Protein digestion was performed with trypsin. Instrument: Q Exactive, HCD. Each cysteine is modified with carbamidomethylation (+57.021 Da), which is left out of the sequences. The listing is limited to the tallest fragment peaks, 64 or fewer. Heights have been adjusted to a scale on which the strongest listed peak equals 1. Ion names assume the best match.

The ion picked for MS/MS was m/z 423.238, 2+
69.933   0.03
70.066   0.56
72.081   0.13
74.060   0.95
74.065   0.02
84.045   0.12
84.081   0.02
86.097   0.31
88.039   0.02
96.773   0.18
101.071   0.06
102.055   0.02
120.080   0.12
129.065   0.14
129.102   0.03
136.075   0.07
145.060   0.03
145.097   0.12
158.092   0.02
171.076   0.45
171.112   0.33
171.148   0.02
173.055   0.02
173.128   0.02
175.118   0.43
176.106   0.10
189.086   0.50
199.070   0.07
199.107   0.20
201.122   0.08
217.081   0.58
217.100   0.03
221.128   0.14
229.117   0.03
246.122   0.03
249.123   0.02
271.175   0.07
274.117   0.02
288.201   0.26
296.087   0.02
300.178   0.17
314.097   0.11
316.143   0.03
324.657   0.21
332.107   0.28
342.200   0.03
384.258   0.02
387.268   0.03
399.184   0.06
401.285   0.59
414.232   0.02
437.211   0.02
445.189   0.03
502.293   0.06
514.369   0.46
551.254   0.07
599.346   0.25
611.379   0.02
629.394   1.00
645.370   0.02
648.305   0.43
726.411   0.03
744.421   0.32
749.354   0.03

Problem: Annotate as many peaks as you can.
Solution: y1 +R 175.118 | y2 +L 288.201 | y3 +L 401.285 | y4 +L 514.369 | y5 +D 629.394 | b2 +SE 217.081 | b3 +D 332.107 | b4 +L 445.189 | y1-NH3 158.092 | y2-NH3 271.175 | y3-NH3 384.258 | y5-H2O 611.379 | b2-H2O 199.070 | b3-H2O 314.097 | a2 189.086 | prec-H2O 2+ 414.232 | int. DL-CO 201.122 | int. DL 229.117 | int. DLL 342.200 | imm. E-H2O 84.045 | imm. L/I 86.097 | imm. D 88.039 | imm. E 102.055

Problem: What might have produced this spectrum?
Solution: SEDLLLR (near certain, 99%)

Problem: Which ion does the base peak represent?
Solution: m/z: 629.394 | Ion: y5 | Description: the last 5 residues (DLLLR), charge 1+

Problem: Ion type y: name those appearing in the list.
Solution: y1, y2, y3, y4 and y5.

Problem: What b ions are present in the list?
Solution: b2, b3 and b4.